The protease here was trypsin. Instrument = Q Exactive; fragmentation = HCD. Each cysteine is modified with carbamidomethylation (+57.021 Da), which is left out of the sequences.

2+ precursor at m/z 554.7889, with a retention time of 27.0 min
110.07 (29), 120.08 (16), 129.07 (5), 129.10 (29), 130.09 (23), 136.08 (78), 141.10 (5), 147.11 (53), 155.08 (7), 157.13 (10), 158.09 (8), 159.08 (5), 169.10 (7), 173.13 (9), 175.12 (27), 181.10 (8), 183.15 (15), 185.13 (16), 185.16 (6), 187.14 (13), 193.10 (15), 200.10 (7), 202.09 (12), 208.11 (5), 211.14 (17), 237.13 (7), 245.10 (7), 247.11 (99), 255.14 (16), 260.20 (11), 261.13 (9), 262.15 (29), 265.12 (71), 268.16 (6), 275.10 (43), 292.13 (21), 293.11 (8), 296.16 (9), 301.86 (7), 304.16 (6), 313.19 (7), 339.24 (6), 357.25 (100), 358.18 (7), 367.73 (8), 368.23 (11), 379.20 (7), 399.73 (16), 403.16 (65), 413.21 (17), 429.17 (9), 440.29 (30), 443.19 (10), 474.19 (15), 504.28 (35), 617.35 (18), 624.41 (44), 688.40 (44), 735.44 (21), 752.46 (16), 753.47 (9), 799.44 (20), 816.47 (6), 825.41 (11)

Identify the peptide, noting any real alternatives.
{"EYQAIM[+15.9949]PLK": "99%"}

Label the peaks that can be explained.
{"357.25": "y3", "136.08": "imm. Y", "265.12": "a2", "403.16": "b3-18", "147.11": "y1", "688.40": "y6", "624.41": "y6-64", "275.10": "b2-18", "504.28": "y4", "440.29": "y4-64", "129.10": "y1-18", "130.09": "y1-17", "292.13": "int YQ", "799.44": "y7-17", "211.14": "int PL", "185.13": "int AI", "183.15": "int PL-28", "474.19": "b4-18", "260.20": "y2", "157.13": "int AI-28", "261.13": "int IM[+15.9949]", "293.11": "b2", "245.10": "int M[+15.9949]P", "313.19": "int QAI", "358.18": "int IM[+15.9949]P", "200.10": "int QA", "339.24": "y3-18", "816.47": "y7"}

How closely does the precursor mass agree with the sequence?
Error -0.2 ppm vs. calculated m/z 554.7890.

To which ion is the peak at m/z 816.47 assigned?
The annotation at m/z 816.47 is y7, which stands for the last 7 residues (QAIMPLK), charge 1+.